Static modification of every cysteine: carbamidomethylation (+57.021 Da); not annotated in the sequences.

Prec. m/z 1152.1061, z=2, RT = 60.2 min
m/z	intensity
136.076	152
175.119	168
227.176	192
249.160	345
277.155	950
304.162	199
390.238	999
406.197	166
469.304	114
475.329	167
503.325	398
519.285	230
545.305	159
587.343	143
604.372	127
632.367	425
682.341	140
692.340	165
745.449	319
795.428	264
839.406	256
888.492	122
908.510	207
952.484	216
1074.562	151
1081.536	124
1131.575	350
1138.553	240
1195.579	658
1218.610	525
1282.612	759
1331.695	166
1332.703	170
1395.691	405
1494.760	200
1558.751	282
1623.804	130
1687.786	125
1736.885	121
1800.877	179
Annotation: y1 (175.119) | y2 (304.162) | y4 (545.305) | y5 (692.340) | y6 (839.406) | y7 (952.484) | y8 (1081.536) | y9 (1138.553) | y10 (1195.579) | y11 (1282.612) | y12 (1395.691) | y13 (1558.751) | y14 (1687.786) | y15 (1800.877) | b2 (277.155) | b3 (390.238) | b4 (503.325) | b6 (745.449) | b7 (908.510) | y7-CH4SO (888.492) | y9-CH4SO (1074.562) | y10-CH4SO (1131.575) | y11-CH4SO (1218.610) | y12-CH4SO (1331.695) | y13-CH4SO (1494.760) | y14-CH4SO (1623.804) | y15-CH4SO (1736.885) | a2 (249.160) | a4 (475.329) | internal-LI (227.176) | internal-LEY (406.197) | internal-LILE (469.304) | internal-ILEY (519.285) | Imm-Y (136.076) | y12-CH4SO 13C (1332.703)
Proposed sequence: LYLILEYLSGGELFM(+15.99)QLER
Chance of being right: 0.99
Close rivals: none
Mods: oxidation on M15
Molecular formula: C107H167N23O31S
Monoisotopic mass: 2302.1919 Da
Precursor error: +2.5 ppm
Matched intensity: 90%
Bond coverage: 16 of 18
Taxon: Homo sapiens
Precursor neutral mass: 2302.198 Da
Stretches of unproven order: L1-Y2, Q16-L17

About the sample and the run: This sample is of Homo sapiens origin. Digested with trypsin. These are HCD spectra.